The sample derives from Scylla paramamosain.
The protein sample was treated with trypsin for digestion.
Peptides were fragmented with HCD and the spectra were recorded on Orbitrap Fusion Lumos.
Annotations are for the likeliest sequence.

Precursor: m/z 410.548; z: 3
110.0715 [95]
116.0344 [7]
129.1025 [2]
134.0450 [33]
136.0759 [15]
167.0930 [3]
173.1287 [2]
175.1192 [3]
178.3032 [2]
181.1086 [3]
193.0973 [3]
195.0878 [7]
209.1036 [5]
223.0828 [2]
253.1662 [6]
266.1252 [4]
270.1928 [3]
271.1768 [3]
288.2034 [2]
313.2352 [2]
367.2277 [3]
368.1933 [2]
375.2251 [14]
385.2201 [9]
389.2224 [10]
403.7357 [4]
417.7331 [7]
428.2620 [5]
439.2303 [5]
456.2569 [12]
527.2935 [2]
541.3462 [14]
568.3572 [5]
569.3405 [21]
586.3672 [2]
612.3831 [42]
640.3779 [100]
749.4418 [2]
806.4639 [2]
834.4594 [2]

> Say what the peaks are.
y1 134.0450
b2 270.1928
b3 385.2201
b4 456.2569
b5 569.3405
b6 640.3779
b7^2 389.2224
b8 834.4594
b8^2 417.7331
y1-18 116.0344
b2-17 253.1662
b3-17 368.1933
b4-17 439.2303
a4 428.2620
a5 541.3462
a6 612.3831
a8 806.4639
HG-28 internal 167.0930
AH-28 internal 181.1086
HG internal 195.0878
AH internal 209.1036
AHG internal 266.1252
immonium H 110.0715
immonium Y 136.0759

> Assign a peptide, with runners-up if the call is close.
IRDAIAHGYVD
P(correct): 0.99